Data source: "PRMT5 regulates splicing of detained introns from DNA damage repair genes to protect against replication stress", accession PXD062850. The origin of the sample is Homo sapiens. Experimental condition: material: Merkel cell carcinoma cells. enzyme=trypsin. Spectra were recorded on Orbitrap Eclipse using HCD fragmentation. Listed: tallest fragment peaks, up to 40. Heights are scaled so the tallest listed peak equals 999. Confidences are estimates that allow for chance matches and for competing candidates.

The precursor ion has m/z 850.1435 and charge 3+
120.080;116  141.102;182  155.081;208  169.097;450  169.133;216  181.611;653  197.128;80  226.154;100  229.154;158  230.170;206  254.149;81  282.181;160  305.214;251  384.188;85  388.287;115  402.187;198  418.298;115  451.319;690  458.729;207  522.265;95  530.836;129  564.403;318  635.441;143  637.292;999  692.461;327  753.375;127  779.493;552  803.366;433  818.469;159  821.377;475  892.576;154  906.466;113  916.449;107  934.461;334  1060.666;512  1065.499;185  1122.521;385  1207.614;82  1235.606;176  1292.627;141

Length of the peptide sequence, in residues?
It contains 20 residues.

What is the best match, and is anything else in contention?
[TMTpro]-GC[Carbamidomethyl]DPSIMGIGPVPAISGALK[TMTpro] (near certain)

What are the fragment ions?
451.319 = y1 +K[TMTpro], 564.403 = y2 +L, 635.441 = y3 +A, 692.461 = y4 +G, 779.493 = y5 +S, 892.576 = y6 +I, 1060.666 = y8 +PA, 530.836 = y8^2, 522.265 = b2 +[TMTpro]-GC[Carbamidomethyl], 637.292 = b3 +D, 821.377 = b5 +PS, 934.461 = b6 +I, 1065.499 = b7 +M, 1122.521 = b8 +G, 1235.606 = b9 +I, 1292.627 = b10 +G, 803.366 = b5-18, 916.449 = b6-18, 906.466 = a6, 1207.614 = a9, 141.102 = int. PA-28, 155.081 = int. GP, 169.097 = int. PA, 169.133 = int. PV-28, 197.128 = int. PV, 254.149 = int. GPV, 282.181 = int. PAI, 305.214 = tag ion

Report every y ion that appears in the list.
y1, y2, y3, y4, y5, y6 and y8.

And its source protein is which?
3-ketoacyl-CoA thiolase, mitochondrial (ACAA2, P42765), residues 286 to 305.

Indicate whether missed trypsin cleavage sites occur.
No, none.

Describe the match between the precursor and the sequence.
The theoretical value, m/z 850.1423, yields a relative error of +1.4 ppm.